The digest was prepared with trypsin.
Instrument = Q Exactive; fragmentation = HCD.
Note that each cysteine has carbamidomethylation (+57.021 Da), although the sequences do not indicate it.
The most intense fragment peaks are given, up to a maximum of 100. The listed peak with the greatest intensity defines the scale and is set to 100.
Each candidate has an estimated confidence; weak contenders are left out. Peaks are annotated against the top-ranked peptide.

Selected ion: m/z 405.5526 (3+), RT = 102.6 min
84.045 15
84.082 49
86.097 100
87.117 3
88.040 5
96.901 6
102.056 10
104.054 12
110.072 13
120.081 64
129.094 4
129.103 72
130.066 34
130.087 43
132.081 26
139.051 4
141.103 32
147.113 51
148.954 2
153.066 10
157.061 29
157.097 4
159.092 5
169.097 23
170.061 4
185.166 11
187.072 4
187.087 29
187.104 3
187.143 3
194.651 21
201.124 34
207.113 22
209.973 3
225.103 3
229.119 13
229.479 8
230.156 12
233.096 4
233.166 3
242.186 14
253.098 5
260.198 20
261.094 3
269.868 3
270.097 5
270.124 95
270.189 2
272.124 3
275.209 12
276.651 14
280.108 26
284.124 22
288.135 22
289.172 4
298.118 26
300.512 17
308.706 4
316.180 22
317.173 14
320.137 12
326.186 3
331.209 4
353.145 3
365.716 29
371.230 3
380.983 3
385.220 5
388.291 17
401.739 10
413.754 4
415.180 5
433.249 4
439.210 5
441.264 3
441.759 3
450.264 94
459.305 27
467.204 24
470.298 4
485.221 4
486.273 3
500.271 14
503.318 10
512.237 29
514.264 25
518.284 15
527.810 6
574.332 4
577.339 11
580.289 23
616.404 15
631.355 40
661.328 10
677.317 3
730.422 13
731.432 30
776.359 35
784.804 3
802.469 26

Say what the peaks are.
y(1) +K = 147.113, y(2) +K = 275.209, y(3) +L = 388.291, y(3)(2+) = 194.651, y(4) +D = 503.318, y(5) +L = 616.404, y(5)(2+) = 308.706, y(6) +N[+0.9840] = 731.432, y(7) +A = 802.469, y(7)(2+) = 401.739, y(8)(2+) +P = 450.264, y(8)(3+) = 300.512, y(1)-18 = 129.103, y(1)-17 = 130.087, y(8)-18(2+) = 441.264, b(2)-18 = 298.118, a(1) = 102.056, a(2) = 288.135, internal PAN[+0.9840] = 284.124, internal LDLK = 470.298, internal PAN[+0.9840]LD = 512.237, imm. E-18 = 84.045, imm. K-17 = 84.082, imm. L/I = 86.097, imm. D = 88.040, imm. W = 159.092

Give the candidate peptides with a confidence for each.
{"EWPAN[+0.9840]LDLKK": 0.99}